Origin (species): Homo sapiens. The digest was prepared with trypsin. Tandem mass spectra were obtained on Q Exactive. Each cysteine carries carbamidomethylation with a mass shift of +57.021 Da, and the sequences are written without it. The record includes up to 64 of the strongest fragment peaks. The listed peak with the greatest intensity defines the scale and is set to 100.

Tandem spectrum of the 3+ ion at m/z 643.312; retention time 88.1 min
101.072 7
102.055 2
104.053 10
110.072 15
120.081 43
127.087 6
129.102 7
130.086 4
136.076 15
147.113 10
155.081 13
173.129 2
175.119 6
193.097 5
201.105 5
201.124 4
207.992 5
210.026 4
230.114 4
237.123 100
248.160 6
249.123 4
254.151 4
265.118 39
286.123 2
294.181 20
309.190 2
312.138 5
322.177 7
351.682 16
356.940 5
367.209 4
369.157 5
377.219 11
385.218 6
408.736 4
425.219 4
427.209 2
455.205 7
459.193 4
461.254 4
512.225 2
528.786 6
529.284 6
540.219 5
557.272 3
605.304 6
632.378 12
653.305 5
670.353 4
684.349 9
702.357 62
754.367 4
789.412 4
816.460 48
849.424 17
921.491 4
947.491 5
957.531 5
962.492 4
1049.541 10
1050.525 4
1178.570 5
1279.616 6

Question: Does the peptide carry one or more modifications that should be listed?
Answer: No modifications to list.

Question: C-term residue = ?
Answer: Lysine (K).

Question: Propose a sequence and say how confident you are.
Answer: TYVGPMTESLFPGYHTK
Match confidence: high, 99%

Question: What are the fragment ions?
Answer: imm. E 102.06, imm. M 104.05, imm. H 110.07, imm. F 120.08, internal GP-CO 127.09, y1-H2O 129.10, y1-NH3 130.09, imm. Y 136.08, y1 147.11, internal GP 155.08, internal SL-CO 173.13, internal SL 201.12, a2 237.12, y2 248.16, internal VGP 254.15, b2 265.12, internal GPM 286.12, y6(2+) 351.68, y3-H2O 367.21, y3 385.22, y7(2+) 425.22, internal PGYH 455.21, internal PMTE 459.19, y5 605.30, y6-H2O 684.35, y6 702.36, y13(2+) 754.37, y7 849.42, y9 1049.54

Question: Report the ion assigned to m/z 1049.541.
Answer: The peak at m/z 1049.541 is y9: the last 9 residues (SLFPGYHTK), charge 1+.

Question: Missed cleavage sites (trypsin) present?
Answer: No, none.